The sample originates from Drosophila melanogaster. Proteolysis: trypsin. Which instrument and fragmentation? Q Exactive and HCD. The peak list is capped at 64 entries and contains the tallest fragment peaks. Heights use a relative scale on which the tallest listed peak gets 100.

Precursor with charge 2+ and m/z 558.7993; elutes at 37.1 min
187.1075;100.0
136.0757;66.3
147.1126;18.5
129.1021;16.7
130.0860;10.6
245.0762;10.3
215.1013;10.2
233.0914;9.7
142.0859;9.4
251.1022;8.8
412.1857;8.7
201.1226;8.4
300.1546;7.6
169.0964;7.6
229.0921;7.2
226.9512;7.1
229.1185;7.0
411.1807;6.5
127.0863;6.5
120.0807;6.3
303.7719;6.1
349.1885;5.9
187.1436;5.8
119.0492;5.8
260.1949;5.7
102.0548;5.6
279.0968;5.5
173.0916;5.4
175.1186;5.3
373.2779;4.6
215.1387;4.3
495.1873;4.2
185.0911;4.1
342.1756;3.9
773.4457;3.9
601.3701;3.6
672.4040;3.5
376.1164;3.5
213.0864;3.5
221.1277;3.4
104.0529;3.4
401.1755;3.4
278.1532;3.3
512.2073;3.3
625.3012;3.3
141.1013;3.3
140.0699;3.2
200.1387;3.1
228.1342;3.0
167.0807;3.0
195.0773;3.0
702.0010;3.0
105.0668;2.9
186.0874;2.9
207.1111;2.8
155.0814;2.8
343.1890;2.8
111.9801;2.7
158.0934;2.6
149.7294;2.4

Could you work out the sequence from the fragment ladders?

Precursor at m/z 558.7993 and 2+, hence neutral mass 1115.584 Da.

y series (read from the C-terminus; start 19.018, water plus a proton):
y1 147.1126: +128.0948 = K
y2 260.1949: +113.0823 = L/I
y3 373.2779: +113.0830 = L/I
y5 601.3701: +228.0922 = maybe D + L/I, or E + V, or M + P, or N + N; order not shown
y6 672.4040: +71.0339 = A
y7 773.4457: +101.0417 = T
Step from the final y ion to the whole peptide (MH+): 343.15 = a gap, not read here

Sequence with mass gaps: (343.15 Da)TA(228.0922 Da)LLK. Leu and Ile weigh the same, so both are written L.

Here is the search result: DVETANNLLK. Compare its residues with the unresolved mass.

Gap 343.15 -> DVE (343.138)
Gap 228.0922 -> NN (228.086)
Total: 1115.582 Da calculated, 1115.584 Da from the precursor.

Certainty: 99%
Fragment matches:
- 147.1126: y1+
- 260.1949: y2+
- 373.2779: y3+
- 601.3701: y5+
- 672.4040: y6+
- 773.4457: y7+
- 215.1013: b2+
- 129.1021: y1-H2O+
- 130.0860: y1-NH3+
- 187.1075: a2+
- 342.1756: internal NNL
- 401.1755: internal TANN
- 102.0548: Imm-E